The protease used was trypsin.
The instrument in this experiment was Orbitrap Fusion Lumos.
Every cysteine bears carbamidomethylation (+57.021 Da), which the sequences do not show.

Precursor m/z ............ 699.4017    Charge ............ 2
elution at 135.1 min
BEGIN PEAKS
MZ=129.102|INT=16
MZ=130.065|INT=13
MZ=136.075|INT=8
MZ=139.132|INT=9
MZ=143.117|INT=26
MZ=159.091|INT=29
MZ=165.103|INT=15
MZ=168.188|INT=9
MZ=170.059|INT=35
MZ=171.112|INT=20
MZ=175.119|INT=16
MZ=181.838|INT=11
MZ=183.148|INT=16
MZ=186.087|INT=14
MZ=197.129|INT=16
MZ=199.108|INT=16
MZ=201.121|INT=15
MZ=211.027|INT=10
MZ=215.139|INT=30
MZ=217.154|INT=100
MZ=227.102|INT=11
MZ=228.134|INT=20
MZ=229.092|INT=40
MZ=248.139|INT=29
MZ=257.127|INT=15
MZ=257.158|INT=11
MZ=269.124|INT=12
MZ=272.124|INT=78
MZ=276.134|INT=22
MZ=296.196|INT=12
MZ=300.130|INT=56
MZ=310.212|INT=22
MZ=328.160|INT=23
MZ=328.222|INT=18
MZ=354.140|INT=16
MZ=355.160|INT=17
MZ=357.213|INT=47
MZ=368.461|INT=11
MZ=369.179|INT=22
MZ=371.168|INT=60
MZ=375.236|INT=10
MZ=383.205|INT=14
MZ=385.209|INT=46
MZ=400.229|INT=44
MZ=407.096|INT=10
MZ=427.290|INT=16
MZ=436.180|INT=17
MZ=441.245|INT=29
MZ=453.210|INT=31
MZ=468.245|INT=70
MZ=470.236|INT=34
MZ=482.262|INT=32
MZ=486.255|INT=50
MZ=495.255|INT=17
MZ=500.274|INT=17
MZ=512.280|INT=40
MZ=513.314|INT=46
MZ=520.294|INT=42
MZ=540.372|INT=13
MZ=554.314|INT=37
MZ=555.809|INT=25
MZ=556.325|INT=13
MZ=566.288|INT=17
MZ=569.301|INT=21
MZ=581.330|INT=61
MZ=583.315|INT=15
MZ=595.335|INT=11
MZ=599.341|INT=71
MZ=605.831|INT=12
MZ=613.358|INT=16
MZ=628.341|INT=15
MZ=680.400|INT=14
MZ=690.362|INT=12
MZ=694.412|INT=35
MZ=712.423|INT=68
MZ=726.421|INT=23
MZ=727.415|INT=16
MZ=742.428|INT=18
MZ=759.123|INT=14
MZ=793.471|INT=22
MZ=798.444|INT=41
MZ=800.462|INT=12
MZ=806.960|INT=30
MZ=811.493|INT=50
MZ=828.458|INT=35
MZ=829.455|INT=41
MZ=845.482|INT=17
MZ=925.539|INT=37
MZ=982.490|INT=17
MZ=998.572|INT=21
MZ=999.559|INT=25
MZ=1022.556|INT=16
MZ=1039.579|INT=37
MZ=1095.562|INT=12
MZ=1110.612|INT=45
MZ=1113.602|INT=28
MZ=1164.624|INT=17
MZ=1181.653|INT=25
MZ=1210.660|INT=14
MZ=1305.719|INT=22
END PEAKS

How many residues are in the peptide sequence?
Its length is 14 residues.

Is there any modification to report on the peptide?
Modifications to report: none.

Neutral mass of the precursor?
It is 1396.789 Da, since (m/z − 1.00728) × 2 gives that value.

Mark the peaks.
y2+ +VV 217.15 | b3+ +VGD 272.12 | b4+ +I 385.21 | b5+ +T 486.26 | b6+ +I 599.34 | b7+ +L 712.42 | b8+ +V 811.49 | b9+ +N 925.54 | b10+ +N 1039.58 | b11+ +A 1110.61 | b12+ +A 1181.65 | b5-H2O+ 468.25 | b6-H2O+ 581.33 | b7-H2O+ 694.41 | b10-NH3+ 1022.56 | b12-NH3+ 1164.62 | a2+ 129.10 | a4+ 357.21 | int NAA 257.13 | int NNA 300.13 | int ITI-H2O 310.21 | int VNN 328.16 | int ITI 328.22 | int NNAA 371.17 | int TILV 427.29 | int LVNN 441.25

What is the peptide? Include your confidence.
VGDITILVNNAAVV
Reliability: very high, 99%

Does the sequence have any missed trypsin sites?
Count: 0.

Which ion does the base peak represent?
m/z 217.154 is labelled y2+, which refers to the last 2 residues (VV), charge 1+.

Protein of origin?
Short-chain dehydrogenase/reductase 3 (DHRS3, O75911), residues 114 to 127.

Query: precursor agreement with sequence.
The expected m/z is 699.4036, making the error -2.7 ppm.